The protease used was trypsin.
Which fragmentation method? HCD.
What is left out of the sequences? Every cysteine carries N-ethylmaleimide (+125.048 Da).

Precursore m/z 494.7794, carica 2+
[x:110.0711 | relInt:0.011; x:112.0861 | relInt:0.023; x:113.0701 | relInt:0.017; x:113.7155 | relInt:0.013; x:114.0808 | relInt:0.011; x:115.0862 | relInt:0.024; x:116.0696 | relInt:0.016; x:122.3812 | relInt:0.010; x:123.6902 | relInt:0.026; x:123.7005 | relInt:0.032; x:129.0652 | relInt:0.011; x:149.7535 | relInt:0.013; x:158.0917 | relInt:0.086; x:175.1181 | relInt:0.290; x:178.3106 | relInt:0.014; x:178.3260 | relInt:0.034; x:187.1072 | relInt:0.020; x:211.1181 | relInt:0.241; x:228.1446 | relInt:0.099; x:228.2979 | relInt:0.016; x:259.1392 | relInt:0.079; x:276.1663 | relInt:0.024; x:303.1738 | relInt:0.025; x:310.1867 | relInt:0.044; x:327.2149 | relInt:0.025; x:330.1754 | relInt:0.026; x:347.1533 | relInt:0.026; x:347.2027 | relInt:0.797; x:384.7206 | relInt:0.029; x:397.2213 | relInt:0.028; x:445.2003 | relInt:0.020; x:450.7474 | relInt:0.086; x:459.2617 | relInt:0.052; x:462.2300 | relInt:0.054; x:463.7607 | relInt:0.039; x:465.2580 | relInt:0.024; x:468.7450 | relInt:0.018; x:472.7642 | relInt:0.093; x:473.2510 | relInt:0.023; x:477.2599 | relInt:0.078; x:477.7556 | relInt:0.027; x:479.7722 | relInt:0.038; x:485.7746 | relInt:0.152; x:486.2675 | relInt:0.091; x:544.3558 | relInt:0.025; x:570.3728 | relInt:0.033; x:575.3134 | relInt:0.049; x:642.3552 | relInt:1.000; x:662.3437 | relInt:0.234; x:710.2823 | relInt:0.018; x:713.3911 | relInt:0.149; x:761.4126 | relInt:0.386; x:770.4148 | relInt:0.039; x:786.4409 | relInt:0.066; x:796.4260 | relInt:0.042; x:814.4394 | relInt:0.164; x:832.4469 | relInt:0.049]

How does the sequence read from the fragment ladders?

The precursor appears at m/z 494.7794 with charge 2+; its neutral mass is 987.544 Da.

y ladder, read from the C-terminal end, beginning with water plus a proton (19.018):
y1 175.1181: +156.1003 = R
y2 276.1663: +101.0482 = T
y3 347.2027: +71.0364 = A
y4 462.2300: +115.0273 = D
y5 575.3134: +113.0834 = L/I
y6 662.3437: +87.0303 = S
y7 761.4126: +99.0689 = V
From the last y ion up to MH+: 227.14 = possibly A + R, or L/I + N, or Q + V (order not shown)

From the N-terminus, the b series, with one proton (1.007) as its origin:
b2 228.1446: +227.1373 = possibly A + R, or L/I + N, or Q + V (order not shown)
b3 327.2149: +99.0703 = V
b(n) 642.3552: +315.1403 = possibly E + W (order not shown)
b(n) 713.3911: +71.0359 = A
b(n) 814.4394: +101.0483 = T
Gap between the last b ion and the whole peptide (MH+, less water): 156.10 = R

Combined: [227.1373 Da]VSLDATR. These steps give only the mass of each gap. Leu and Ile weigh the same, so both are written L.

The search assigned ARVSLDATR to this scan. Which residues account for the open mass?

227.1373: AR, 227.138 by calculation
The peptide's calculated mass is 987.546 Da.

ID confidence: 0.99
Annotation: 112.0861 (imm(R-NH3)); 158.0917 (y1-NH3+); 175.1181 (y1+); 187.1072 (internal VS); 211.1181 (b2-NH3+); 228.1446 (b2+); 259.1392 (y2-NH3+); 276.1663 (y2+); 310.1867 (b3-NH3+); 327.2149 (b3+); 330.1754 (y3-NH3+); 347.2027 (y3+); 397.2213 (b4-NH3+); 445.2003 (y4-NH3+); 450.7474 (y8-NH3++); 459.2617 (y8++); 462.2300 (y4+); 485.7746 (p-H2O++); 486.2675 (p-NH3++); 575.3134 (y5+); 642.3552 (b6+); 662.3437 (y6+); 713.3911 (b7+); 761.4126 (y7+); 786.4409 (a8+); 796.4260 (b8-H2O+); 814.4394 (b8+)